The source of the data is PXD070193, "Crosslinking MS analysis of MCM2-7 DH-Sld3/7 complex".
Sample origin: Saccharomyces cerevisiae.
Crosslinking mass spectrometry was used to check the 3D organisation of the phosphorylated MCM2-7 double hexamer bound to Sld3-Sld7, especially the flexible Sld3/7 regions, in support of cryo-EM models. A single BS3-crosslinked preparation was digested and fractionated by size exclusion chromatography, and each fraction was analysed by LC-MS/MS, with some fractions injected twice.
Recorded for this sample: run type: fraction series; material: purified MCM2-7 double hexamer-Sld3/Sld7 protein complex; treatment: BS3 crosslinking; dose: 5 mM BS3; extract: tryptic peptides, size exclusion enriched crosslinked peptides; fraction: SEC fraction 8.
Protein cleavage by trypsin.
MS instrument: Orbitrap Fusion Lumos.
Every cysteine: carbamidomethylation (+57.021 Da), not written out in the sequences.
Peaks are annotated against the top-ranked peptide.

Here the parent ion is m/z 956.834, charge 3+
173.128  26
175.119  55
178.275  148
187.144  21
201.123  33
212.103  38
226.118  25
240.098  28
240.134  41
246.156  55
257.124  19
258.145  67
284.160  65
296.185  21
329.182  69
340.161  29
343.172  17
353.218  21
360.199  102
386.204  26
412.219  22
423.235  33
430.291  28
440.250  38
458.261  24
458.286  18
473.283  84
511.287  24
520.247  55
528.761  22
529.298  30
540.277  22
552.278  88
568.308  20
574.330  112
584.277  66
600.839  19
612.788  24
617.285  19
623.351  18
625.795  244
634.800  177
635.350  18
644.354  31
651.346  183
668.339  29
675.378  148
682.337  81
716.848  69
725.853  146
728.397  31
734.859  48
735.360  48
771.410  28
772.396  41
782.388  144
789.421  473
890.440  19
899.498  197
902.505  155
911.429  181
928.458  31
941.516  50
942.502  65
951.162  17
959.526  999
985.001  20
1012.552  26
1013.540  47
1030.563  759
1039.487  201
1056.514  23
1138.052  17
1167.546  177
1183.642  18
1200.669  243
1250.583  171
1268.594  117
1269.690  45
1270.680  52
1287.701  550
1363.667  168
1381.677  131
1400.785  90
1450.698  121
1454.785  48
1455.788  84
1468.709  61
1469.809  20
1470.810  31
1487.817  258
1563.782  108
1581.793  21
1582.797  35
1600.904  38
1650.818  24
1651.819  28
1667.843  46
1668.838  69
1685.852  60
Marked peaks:
mz,ion
175.119,y1 +R
246.156,y2 +A
360.199,y3 +N
473.283,y4 +L
574.330,y5 +T
675.378,y6 +T
789.421,y7 +N
902.505,y8 +I
959.526,y9 +G
1030.563,y10 +A
1200.669,y11 +K(ac)
600.839,y11^2+
1287.701,y12 +S
644.354,y12^2+
1400.785,y13 +I
1487.817,y14 +S
1600.904,y15 +I
423.235,b4
552.278,b5 +E
651.346,b6 +V
782.388,b7 +M
911.429,b8 +E
1039.487,b9 +Q
520.247,b9^2+
1167.546,b10 +Q
584.277,b10^2+
1268.594,b11 +T
634.800,b11^2+
1381.677,b12 +I
1468.709,b13 +S
734.859,b13^2+
1581.793,b14 +I
1668.838,b15 +S
343.172,y3-NH3
771.410,y7-H2O
772.396,y7-NH3
941.516,y9-H2O
942.502,y9-NH3
1012.552,y10-H2O
1013.540,y10-NH3
1183.642,y11-NH3
1269.690,y12-H2O
1270.680,y12-NH3
635.350,y12-H2O^2+
1469.809,y14-H2O
1250.583,b11-H2O
625.795,b11-H2O^2+
1363.667,b12-H2O
682.337,b12-H2O^2+
1450.698,b13-H2O
725.853,b13-H2O^2+
1563.782,b14-H2O
1650.818,b15-H2O
623.351,a6
951.162,p-NH3^3+
173.128,internal IS-CO
201.123,internal IS
240.134,internal SK(ac)-H2O
257.124,internal QQ
258.145,internal SK(ac)
329.182,internal SK(ac)A
386.204,internal SK(ac)AG
458.261,internal SISK(ac)
735.360,b13^2+ isotope
1470.810,y14-H2O isotope
1582.797,b14 isotope
1651.819,b15-H2O isotope
Assignment: TAIHEVMEQQTISISK(ac)AGINTTLNAR, probability 90%
Calculated mass: 2867.4811 Da
Explained intensity: 86%
Bonds covered: 22 of 25
From protein: DNA replication licensing factor MCM7 (MCM7, P38132)
Position in protein: 535-560
Protein's organism: Saccharomyces cerevisiae
Measured neutral mass: 2867.480 Da
Order not fixed by the main ion series: T1-H4